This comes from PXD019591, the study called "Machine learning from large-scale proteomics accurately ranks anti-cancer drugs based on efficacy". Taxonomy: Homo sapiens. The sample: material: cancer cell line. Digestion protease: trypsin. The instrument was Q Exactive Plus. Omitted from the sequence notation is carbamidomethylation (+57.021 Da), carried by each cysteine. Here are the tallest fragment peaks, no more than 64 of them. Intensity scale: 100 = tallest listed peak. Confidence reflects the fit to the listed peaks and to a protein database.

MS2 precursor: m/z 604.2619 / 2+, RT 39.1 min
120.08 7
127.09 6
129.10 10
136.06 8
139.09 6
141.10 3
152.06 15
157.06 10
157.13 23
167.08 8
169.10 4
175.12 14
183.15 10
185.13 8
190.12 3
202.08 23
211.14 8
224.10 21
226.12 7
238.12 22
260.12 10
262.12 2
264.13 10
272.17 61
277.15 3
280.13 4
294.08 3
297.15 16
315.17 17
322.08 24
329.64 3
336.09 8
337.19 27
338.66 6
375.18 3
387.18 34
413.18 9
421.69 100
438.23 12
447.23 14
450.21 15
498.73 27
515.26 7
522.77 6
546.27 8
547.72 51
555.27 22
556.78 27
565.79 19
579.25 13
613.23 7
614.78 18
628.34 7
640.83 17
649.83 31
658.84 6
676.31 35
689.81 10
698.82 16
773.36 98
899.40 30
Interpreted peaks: 175.12 y1, 183.15 a2, 211.14 b2, 322.08 internal PGS(+79.97), 337.19 b4-H3PO4, 338.66 y6(2+), 387.18 y7(2+), 421.69 y8-H3PO4(2+), 450.21 y4, 498.73 y10-H3PO4(2+), 547.72 y10(2+), 555.27 parent-H3PO4(2+), 579.25 y5, 676.31 y6, 773.36 y7, 899.40 y9-H3PO4
Best hit: IPGS(+79.97)PPESMGR [almost certain]
Modifications: phosphorylation on S4
Calculated monoisotopic mass: 1206.5104 Da
Error: -1.0 ppm
Explained intensity: 49%
Cleavages seen: 7 of 10
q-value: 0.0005
From protein: Rab GDP dissociation inhibitor beta (GDI2, P50395)
Location: 58-68
Protein's organism: Homo sapiens
Measured neutral mass: 1206.509 Da
Residues whose order the peaks leave open: G3-S4, S8-G10